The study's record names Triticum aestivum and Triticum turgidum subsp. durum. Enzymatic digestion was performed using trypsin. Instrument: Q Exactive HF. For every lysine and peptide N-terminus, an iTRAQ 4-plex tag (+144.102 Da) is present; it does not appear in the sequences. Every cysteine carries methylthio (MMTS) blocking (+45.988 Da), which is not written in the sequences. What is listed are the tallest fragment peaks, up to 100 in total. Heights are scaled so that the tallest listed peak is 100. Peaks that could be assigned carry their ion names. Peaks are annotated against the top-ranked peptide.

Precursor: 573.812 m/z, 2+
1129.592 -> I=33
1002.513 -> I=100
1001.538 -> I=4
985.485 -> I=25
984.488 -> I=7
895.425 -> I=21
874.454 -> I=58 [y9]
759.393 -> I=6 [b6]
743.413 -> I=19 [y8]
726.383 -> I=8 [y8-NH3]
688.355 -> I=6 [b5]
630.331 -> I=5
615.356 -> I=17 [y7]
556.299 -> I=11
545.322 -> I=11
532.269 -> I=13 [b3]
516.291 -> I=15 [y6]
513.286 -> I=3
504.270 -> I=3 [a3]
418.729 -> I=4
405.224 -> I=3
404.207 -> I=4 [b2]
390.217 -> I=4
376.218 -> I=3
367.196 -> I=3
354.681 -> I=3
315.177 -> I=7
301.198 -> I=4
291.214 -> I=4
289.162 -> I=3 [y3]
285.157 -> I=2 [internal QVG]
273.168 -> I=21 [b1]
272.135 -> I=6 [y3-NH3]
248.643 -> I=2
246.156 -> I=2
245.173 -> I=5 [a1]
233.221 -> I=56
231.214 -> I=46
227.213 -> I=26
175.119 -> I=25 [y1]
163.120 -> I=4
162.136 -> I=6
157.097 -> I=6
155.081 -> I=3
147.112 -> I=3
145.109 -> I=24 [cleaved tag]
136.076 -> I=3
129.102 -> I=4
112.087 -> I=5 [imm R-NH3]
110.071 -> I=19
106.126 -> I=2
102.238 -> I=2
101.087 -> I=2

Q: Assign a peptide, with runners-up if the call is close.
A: QMQVGAVGGR
Confidence: 99%

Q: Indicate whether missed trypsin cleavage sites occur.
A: No, none.

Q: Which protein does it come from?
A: Uncharacterized protein (TRITD_6Av1G076230, A0A9R1AYV0, Triticum turgidum), residues 338 to 347 (not unique: other genes encoding it, 3).

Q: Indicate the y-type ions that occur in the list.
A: y1, y3, y6, y7, y8 and y9.